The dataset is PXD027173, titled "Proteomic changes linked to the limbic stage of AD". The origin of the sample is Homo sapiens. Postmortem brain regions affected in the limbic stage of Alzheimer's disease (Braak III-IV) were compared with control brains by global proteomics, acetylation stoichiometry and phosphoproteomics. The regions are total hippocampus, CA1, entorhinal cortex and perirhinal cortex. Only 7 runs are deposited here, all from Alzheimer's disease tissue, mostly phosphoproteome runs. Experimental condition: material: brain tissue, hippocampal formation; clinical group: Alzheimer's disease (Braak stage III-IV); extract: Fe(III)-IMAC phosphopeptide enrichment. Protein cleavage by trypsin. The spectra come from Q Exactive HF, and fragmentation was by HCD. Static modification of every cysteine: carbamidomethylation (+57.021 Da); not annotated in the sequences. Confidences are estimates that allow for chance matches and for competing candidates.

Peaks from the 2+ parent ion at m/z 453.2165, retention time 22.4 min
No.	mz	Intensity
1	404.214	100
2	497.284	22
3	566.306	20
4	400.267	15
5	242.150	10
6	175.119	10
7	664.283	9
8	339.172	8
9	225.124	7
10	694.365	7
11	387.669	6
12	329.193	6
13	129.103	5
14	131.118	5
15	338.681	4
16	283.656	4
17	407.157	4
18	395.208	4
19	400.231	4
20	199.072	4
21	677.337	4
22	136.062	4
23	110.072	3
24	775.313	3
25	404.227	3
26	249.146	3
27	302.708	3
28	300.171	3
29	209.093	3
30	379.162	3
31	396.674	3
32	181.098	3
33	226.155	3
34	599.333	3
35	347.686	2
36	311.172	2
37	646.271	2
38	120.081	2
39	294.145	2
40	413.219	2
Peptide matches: {"IQS[Phospho]PAGPR": "99%"}
Elemental formula: C35H61N12O14P; Mass error: +1.8 ppm; Bond coverage: 6 of 7; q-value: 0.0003; Neutral mass: 904.418 Da; Residues whose order the peaks leave open: G6-P7
Fragment assignments:
ion	m/z
y5	497.284
y6-H3PO4	566.306
b2	242.150
y1	175.119
y6	664.283
b2-NH3	225.124
y7-H3PO4	694.365
y7-H2O^2	387.669
y3	329.193
y6-H3PO4^2	283.656
y4	400.231
y7-NH3	775.313
precursor-H3PO4^2	404.227
y5^2	249.146
y7^2	396.674
y7-H3PO4^2	347.686
b3-H3PO4	311.172
y6-H2O	646.271